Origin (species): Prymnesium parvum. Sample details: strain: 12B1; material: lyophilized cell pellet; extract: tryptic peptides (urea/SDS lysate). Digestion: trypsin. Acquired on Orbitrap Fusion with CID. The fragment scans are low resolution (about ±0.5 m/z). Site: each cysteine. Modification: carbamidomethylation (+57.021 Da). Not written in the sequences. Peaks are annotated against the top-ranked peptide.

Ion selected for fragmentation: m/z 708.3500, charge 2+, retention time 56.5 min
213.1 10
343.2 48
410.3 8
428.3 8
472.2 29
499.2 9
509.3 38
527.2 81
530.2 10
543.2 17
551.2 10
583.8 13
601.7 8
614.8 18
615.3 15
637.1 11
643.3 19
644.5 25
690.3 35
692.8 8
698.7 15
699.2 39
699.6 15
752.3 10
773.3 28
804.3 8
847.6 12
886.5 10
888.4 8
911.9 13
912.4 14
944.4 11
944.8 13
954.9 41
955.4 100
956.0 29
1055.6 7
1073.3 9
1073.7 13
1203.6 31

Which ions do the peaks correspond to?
[(213.1, "b2"), (343.2, "y3"), (472.2, "y4"), (530.2, "b5"), (543.2, "y5"), (643.3, "b6"), (644.5, "y6"), (699.2, "p-H2O++"), (773.3, "y7"), (886.5, "y8"), (944.4, "b9"), (1055.6, "b10-H2O"), (1073.7, "b10"), (1203.6, "y11")]

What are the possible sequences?
LVSDDIETAEPAR
Probability: 99%

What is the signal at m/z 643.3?
The signal at m/z 643.3 is annotated b6: the first 6 residues (LVSDDI), charge 1+.

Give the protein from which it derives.
Pre-mRNA-splicing factor ISY1 homolog (AB1Y20_022986, A0AB34JFD9), residues 259 to 271.